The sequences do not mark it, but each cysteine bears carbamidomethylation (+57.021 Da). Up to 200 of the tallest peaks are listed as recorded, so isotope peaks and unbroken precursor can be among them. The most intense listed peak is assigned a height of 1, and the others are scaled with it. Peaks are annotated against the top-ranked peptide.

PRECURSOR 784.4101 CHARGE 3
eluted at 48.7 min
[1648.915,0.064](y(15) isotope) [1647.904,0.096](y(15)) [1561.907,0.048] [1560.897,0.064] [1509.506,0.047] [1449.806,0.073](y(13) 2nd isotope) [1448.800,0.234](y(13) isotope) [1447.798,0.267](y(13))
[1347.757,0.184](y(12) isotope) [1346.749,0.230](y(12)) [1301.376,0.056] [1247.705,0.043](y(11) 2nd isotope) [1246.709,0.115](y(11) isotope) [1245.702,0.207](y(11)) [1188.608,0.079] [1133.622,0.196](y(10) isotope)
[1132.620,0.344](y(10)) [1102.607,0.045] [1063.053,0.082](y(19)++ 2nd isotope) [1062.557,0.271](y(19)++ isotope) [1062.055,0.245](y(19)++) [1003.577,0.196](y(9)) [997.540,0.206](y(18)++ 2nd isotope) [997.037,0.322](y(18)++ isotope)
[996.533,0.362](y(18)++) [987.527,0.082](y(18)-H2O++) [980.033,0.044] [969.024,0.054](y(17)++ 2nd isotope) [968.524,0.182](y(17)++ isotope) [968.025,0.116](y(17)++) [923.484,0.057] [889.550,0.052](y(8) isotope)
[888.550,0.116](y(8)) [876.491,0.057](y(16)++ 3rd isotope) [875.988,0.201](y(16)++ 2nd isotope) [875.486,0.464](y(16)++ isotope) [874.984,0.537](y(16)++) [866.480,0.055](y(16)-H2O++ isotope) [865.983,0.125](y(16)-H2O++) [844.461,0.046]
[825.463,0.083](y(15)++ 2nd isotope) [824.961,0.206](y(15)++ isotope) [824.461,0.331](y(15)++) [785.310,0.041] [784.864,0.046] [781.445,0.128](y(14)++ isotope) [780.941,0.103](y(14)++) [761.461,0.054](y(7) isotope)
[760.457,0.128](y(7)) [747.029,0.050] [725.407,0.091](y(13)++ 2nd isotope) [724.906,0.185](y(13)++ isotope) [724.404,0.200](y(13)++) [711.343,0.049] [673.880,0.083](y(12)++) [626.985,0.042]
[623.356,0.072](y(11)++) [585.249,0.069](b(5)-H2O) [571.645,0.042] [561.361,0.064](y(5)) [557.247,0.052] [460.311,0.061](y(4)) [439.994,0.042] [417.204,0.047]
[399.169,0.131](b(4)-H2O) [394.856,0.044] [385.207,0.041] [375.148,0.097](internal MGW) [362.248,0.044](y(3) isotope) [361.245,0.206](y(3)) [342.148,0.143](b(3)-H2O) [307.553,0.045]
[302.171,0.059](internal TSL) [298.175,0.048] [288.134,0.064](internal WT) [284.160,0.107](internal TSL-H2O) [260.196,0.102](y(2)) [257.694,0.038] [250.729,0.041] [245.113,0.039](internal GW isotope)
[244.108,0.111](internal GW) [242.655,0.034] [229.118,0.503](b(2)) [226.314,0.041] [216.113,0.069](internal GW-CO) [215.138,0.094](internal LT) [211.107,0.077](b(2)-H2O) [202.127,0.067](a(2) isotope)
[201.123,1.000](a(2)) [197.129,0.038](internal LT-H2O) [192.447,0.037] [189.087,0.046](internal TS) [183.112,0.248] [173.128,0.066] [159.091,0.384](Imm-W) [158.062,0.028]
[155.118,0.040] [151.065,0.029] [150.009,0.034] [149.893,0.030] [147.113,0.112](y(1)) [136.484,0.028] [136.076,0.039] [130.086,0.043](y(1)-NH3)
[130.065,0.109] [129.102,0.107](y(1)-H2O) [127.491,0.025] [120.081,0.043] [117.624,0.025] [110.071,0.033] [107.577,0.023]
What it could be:
* EVMGWTSLTTLEDKAQTVTLK	weak, 50%
* EVMGWTSLTTIEDKAQTVTLK	weak, 50%

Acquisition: Source organism: Prevotella intermedia ATCC 25611 = DSM 20706. The sample: strain: ATCC 25611. enzyme=trypsin. Data acquired on Orbitrap Fusion Lumos.